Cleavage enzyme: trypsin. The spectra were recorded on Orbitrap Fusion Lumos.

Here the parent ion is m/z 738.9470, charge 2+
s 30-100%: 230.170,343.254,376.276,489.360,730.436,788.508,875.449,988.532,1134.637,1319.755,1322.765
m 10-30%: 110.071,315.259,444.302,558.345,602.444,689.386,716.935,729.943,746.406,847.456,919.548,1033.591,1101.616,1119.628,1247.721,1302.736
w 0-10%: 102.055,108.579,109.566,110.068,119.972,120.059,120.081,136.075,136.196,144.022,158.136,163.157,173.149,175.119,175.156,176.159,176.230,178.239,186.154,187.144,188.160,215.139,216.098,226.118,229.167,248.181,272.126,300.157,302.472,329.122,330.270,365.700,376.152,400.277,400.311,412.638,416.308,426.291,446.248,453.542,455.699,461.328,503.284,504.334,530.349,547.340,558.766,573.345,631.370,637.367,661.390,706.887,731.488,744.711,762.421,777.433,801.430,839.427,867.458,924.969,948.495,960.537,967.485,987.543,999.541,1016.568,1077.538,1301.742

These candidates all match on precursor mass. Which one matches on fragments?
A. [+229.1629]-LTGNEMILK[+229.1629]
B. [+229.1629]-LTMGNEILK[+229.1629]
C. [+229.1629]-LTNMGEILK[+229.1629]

[+229.1629]-LTNMGEILK[+229.1629], candidate C. Matched b and y ions stand at 10 for A, 12 for B and 16 for C.

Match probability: 99%
Fragment assignments: imm E (102.06), int. TN (216.10), intact tag (230.17), int. GEI (300.16), a1 (315.26), b1 (343.25), y1 (376.28), a2 (416.31), b2-H2O (426.29), b2 (444.30), y2 (489.36), a3 (530.35), b3 (558.35), y3 (602.44), a4 (661.39), b4 (689.39), prec-H2O++ (729.94), prec-NH3++ (730.44), y4 (731.49), b5 (746.41), y5 (788.51), a6 (847.46), b6 (875.45), y6 (919.55), a7 (960.54), b7 (988.53), y7-NH3 (1016.57), y7 (1033.59), b8 (1101.62), y8 (1134.64)